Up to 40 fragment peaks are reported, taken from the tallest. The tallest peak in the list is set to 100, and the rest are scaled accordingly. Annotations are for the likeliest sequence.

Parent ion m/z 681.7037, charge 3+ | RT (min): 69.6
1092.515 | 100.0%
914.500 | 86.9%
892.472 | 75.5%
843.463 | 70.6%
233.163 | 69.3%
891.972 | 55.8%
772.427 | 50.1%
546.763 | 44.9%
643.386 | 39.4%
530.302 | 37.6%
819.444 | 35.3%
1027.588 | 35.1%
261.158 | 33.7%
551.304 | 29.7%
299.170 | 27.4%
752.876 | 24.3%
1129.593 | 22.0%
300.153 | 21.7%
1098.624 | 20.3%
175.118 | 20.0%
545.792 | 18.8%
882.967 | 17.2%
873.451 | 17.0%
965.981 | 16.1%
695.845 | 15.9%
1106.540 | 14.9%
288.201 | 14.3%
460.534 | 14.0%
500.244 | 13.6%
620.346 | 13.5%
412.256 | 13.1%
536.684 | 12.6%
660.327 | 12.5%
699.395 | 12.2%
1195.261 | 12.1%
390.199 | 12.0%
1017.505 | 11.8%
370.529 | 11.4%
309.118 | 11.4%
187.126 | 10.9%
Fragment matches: 175.12 -> y1 +R | 288.20 -> y2 +L | 530.30 -> y4 +NQ | 643.39 -> y5 +L | 772.43 -> y6 +E | 843.46 -> y7 +A | 914.50 -> y8 +A | 1027.59 -> y9 +L | 1098.62 -> y10 +A | 699.40 -> y12²⁺ +NK(cam) | 891.97 -> y15²⁺ +EQQ | 261.16 -> b2 +FL | 390.20 -> b3 +E | 1129.59 -> b9 | 882.97 -> y15-H2O²⁺ | 500.24 -> b4-H2O | 233.16 -> a2 | 892.47 -> y15²⁺ M+1
Possible sequences: {"FLEQQNK(cam)ALAAELNQLR": "leaning"}
Precursor neutral mass: 2042.089 Da

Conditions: Sample: Homo sapiens. Digestion enzyme: trypsin. The instrument in this experiment was Orbitrap Fusion Lumos; ions were fragmented by HCD.